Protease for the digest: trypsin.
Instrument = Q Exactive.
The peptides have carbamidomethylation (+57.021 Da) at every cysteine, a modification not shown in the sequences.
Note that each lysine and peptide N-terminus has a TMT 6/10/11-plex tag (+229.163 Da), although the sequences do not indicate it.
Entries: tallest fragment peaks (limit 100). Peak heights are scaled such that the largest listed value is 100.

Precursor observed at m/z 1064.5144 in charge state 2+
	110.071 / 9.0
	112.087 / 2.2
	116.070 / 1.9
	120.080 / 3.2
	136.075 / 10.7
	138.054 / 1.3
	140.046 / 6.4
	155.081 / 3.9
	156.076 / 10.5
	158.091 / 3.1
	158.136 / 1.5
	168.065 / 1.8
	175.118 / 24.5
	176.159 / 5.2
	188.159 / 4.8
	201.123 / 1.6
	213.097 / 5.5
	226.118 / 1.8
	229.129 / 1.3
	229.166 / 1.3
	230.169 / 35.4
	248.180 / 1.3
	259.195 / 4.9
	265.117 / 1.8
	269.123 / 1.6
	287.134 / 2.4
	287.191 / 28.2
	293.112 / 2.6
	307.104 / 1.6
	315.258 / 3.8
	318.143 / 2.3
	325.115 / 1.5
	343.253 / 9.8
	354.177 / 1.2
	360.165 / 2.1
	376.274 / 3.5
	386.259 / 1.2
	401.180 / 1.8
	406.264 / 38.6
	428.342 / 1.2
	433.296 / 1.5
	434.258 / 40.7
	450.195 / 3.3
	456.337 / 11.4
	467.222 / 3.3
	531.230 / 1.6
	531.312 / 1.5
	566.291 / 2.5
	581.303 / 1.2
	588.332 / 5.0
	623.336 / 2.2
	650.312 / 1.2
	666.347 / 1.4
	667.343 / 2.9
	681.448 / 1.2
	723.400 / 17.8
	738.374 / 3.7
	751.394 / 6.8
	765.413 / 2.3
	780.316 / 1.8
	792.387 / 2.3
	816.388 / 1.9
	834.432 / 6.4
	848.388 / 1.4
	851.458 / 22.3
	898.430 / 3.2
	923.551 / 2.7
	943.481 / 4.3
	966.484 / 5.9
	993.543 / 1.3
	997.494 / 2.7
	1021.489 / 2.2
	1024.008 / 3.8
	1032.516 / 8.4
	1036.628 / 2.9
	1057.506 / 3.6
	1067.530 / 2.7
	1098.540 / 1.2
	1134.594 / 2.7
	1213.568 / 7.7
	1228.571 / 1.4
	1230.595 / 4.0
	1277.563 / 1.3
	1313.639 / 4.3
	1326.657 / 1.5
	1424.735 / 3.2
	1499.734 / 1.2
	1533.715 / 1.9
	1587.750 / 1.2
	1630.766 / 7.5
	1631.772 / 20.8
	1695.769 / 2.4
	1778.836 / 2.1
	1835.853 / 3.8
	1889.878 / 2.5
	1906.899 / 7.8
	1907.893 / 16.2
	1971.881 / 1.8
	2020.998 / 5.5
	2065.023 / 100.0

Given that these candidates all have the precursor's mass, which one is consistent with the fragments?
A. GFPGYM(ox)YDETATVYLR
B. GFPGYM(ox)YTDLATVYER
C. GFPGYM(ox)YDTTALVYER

Candidate B, GFPGYM(ox)YTDLATVYER.

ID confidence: very strong, 99%
Explained peaks: 112.087 is imm R-NH3 | 120.080 is imm F | 136.075 is imm Y | 158.091 is y1-NH3 | 175.118 is y1 | 230.169 is cleaved tag | 259.195 is a1 | 287.134 is y2-NH3 | 287.191 is b1 | 318.143 is int. PGY | 406.264 is a2 | 434.258 is b2 | 450.195 is y3-NH3 | 467.222 is y3 | 531.312 is b3 | 566.291 is y4 | 588.332 is b4 | 650.312 is y5-NH3 | 667.343 is y5 | 723.400 is a5 | 738.374 is y6 | 751.394 is b5 | 834.432 is y7-NH3 | 851.458 is y7 | 898.430 is b6 | 966.484 is y8 | 997.494 is b7-CH4SO | 1032.516 is prec-CH4SO++ | 1067.530 is y9 | 1098.540 is b8-CH4SO | 1213.568 is y10-NH3 | 1230.595 is y10 | 1277.563 is b9 | 1313.639 is y11-CH4SO | 1326.657 is b10-CH4SO | 1533.715 is y13-CH4SO | 1630.766 is y14-CH4SO